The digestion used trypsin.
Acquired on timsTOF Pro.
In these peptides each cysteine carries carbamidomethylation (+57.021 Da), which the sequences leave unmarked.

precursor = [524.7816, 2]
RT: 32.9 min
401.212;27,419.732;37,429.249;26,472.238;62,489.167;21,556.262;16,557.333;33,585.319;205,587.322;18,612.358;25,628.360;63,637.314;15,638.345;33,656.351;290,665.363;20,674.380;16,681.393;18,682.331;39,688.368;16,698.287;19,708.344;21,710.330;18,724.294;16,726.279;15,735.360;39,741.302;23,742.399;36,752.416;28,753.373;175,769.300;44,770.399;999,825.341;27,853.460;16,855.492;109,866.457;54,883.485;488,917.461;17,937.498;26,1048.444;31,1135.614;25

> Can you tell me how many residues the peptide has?
A total of 9 residues.

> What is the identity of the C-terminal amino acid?
Phenylalanine (F).

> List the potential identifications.
KVDELANIF
Probability correct: 98%

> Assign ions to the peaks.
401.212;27 unassigned,419.732;37 unassigned,429.249;26 unassigned,472.238;62 b4+,489.167;21 unassigned,556.262;16 unassigned,557.333;33 unassigned,585.319;205 b5+,587.322;18 unassigned,612.358;25 unassigned,628.360;63 a6+,637.314;15 unassigned,638.345;33 b6-H2O+,656.351;290 b6+,665.363;20 unassigned,674.380;16 unassigned,681.393;18 unassigned,682.331;39 unassigned,688.368;16 y6-H2O+,698.287;19 unassigned,708.344;21 unassigned,710.330;18 unassigned,724.294;16 unassigned,726.279;15 unassigned,735.360;39 unassigned,741.302;23 unassigned,742.399;36 a7+,752.416;28 unassigned,753.373;175 b7-NH3+,769.300;44 unassigned,770.399;999 b7+,825.341;27 unassigned,853.460;16 unassigned,855.492;109 a8+,866.457;54 b8-NH3+,883.485;488 b8+,917.461;17 unassigned,937.498;26 unassigned,1048.444;31 unassigned,1135.614;25 unassigned

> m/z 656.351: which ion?
Peak m/z 656.351 -> b6+: the first 6 residues (KVDELA), charge 1+.

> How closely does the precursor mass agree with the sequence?
The theoretical m/z is 524.7873, which gives an error of -10.9 ppm.